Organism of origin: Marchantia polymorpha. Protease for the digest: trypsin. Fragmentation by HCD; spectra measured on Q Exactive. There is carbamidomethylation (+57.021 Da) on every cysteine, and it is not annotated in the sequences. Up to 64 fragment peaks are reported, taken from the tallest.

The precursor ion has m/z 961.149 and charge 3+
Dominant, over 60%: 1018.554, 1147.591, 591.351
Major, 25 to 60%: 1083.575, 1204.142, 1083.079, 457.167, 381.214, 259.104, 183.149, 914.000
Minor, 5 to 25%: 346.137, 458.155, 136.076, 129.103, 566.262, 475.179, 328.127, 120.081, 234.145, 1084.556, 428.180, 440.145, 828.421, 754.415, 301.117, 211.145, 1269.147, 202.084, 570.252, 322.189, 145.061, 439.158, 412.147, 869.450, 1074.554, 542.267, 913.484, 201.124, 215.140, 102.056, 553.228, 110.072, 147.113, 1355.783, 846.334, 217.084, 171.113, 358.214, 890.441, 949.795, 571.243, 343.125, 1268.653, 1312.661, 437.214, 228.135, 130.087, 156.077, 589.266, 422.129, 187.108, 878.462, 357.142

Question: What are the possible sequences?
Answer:
#1 SGNSELEEPIAVRPTSETVMYPIFSK (99%)

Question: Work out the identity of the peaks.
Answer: 102.056 (immonium E) | 120.081 (immonium F) | 129.103 (y1-H2O) | 130.087 (y1-NH3) | 136.076 (immonium Y) | 145.061 (b2) | 147.113 (y1) | 171.113 (int. AV) | 183.149 (int. PI-CO) | 201.124 (int. TV) | 202.084 (int. NS) | 211.145 (int. PI) | 217.084 (int. SE) | 234.145 (y2) | 259.104 (b3) | 328.127 (b4-H2O) | 346.137 (b4) | 358.214 (int. PIF) | 381.214 (y3) | 457.167 (b5-H2O) | 458.155 (b5-NH3) | 475.179 (b5) | 570.252 (b6-H2O) | 571.243 (b6-NH3) | 591.351 (y5) | 754.415 (y6) | 828.421 (y14^2+) | 869.450 (y15-NH3^2+) | 913.484 (y16^2+) | 1018.554 (y18^2+) | 1074.554 (y19-NH3^2+) | 1083.079 (y19^2+) | 1083.575 (y19^2+ isotope) | 1147.591 (y20^2+) | 1204.142 (y21^2+) | 1268.653 (y22^2+) | 1269.147 (y22^2+ isotope)

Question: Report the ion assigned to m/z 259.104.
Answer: m/z 259.104 corresponds to b3, i.e. the first 3 residues (SGN), charge 1+.

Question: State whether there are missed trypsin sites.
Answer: The peptide contains none.